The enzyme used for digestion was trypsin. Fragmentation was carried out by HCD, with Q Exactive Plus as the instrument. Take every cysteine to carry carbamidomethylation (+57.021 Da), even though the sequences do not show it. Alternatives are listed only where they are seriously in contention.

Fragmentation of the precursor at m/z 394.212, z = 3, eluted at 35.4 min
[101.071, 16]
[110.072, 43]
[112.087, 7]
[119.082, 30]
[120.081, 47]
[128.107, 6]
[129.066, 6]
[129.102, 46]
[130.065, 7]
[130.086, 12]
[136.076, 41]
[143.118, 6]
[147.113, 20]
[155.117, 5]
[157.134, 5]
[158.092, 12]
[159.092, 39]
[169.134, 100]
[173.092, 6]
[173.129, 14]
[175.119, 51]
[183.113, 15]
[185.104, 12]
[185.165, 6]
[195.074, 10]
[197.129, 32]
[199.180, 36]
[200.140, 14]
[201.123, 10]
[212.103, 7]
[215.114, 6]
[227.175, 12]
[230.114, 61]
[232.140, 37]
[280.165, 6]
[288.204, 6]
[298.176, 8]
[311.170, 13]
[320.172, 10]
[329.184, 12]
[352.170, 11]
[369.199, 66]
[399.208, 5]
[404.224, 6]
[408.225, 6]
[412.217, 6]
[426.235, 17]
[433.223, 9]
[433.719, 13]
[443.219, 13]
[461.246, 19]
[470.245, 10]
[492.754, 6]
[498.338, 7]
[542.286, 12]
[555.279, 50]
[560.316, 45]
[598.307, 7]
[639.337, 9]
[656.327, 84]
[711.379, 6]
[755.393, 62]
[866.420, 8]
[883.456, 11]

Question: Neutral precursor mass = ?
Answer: 1179.614 Da, where the mass equals 3 times (m/z − 1.00728).

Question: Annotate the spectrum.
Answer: 101.071 imm(Q), 110.072 imm(H), 112.087 imm(R-NH3), 158.092 y1-NH3, 159.092 imm(W), 169.134 a2, 173.129 int(VT-CO), 175.119 y1, 183.113 int(VT-H2O), 185.104 y3(2+), 197.129 b2, 201.123 int(VT), 212.103 int(TQ-H2O), 215.114 y2-NH3, 230.114 int(TQ), 232.140 y2, 280.165 b3-H2O, 298.176 b3, 311.170 int(VTQ-H2O), 329.184 int(VTQ), 352.170 y3-NH3, 369.199 y3, 408.225 b4-H2O, 426.235 b4, 433.223 y7-H2O(2+), 433.719 y7-NH3(2+), 492.754 y8(2+), 542.286 y9(2+), 555.279 y4, 656.327 y5, 755.393 y6, 866.420 y7-NH3, 883.456 y7

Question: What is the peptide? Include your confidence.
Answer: PVTQVTWHGR 99%

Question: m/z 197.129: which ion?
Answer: m/z 197.129 is due to b2, that is, the first 2 residues (PV), charge 1+.

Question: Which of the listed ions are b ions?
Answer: b2, b3 and b4.

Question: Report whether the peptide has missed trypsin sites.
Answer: No missed sites.